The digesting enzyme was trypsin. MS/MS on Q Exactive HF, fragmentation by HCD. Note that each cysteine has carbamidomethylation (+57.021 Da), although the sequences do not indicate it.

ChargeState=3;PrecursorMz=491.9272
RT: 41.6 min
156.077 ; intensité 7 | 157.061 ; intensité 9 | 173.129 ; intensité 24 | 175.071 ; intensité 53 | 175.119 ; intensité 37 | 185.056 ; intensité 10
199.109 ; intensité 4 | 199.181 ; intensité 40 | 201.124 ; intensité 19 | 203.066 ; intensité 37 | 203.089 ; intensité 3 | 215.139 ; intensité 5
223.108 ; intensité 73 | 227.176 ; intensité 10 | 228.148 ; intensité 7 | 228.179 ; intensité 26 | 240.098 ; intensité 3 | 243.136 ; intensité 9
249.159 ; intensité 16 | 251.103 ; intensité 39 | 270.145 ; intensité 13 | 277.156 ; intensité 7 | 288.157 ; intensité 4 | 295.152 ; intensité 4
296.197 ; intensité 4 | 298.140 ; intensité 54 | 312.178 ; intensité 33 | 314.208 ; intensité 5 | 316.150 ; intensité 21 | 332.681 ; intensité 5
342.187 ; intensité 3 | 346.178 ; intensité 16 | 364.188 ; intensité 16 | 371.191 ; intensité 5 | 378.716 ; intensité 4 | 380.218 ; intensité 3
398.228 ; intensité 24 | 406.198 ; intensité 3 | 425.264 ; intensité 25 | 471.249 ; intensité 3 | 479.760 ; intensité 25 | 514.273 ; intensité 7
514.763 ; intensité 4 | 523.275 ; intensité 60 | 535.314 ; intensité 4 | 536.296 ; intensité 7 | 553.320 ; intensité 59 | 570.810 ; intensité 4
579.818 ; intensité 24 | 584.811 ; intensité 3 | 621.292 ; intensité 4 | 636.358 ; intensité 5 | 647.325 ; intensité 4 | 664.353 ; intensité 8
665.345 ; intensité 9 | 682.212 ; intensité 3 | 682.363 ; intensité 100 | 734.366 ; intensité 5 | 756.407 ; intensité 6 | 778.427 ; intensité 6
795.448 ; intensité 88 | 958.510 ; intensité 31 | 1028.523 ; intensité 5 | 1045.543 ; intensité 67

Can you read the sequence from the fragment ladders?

The precursor, m/z 491.9272 with charge state 3+, has neutral mass 1472.760 Da.

We read the y series from the C-terminus, starting from water plus a proton (19.018):
y1 175.119: +156.101 = R
y2 312.178: +137.059 = H
y3 425.264: +113.086 = L/I
y4 553.320: +128.056 = Q
y5 682.363: +129.043 = E
y6 795.448: +113.085 = L/I
y7 958.510: +163.062 = Y
y8 1045.543: +87.033 = S
Interval from the last y ion to the full peptide (MH+): 428.22 = a gap, not read here

b series | from N-terminus | start H+ (1.007):
b2 203.066: +202.059 = tentatively A + M, or D + S, order unknown
b3 316.150: +113.084 = L/I

From b 316.150, y 1045.543 and the neutral mass: 113.08 = L/I

Reading, N- to C-terminus: [gap 202.059]LLSYLEQLHR (unresolved stretches are given as masses). Leu and Ile weigh the same, so both are written L.

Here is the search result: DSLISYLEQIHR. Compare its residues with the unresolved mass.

202.059 Da is DS, whose residues add up to 202.059.
Its calculated mass is 1472.762 Da, and the precursor gives 1472.760.

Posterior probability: 99%
Ions assigned: SL-CO internal 173.129, a(2) 175.071, y(1) 175.119, b(2)-H2O 185.056, LI-CO internal 199.181, SL internal 201.124, b(2) 203.066, LE-CO internal 215.139, SY-CO internal 223.108, LI internal 227.176, LE internal 243.136, YL-CO internal 249.159, SY internal 251.103, YL internal 277.156, a(3) 288.157, y(2)-NH3 295.152, SLI-H2O internal 296.197, b(3)-H2O 298.140, y(2) 312.178, SLI internal 314.208, b(3) 316.150, y(5)-H2O(2+) 332.681, ISY-H2O internal 346.178, ISY internal 364.188, LEQ internal 371.191, y(6)(2+) 398.228, YLE internal 406.198, y(3) 425.264, y(7)-NH3(2+) 471.249, y(7)(2+) 479.760, y(8)-H2O(2+) 514.273, y(8)-NH3(2+) 514.763, y(8)(2+) 523.275, y(4)-H2O 535.314, y(4)-NH3 536.296, y(4) 553.320, y(9)-H2O(2+) 570.810, y(9)(2+) 579.818, y(10)(2+) 636.358, y(5)-H2O 664.353, y(5) 682.363, y(6)-NH3 778.427, y(6) 795.448, y(7) 958.510, y(8)-NH3 1028.523, y(8) 1045.543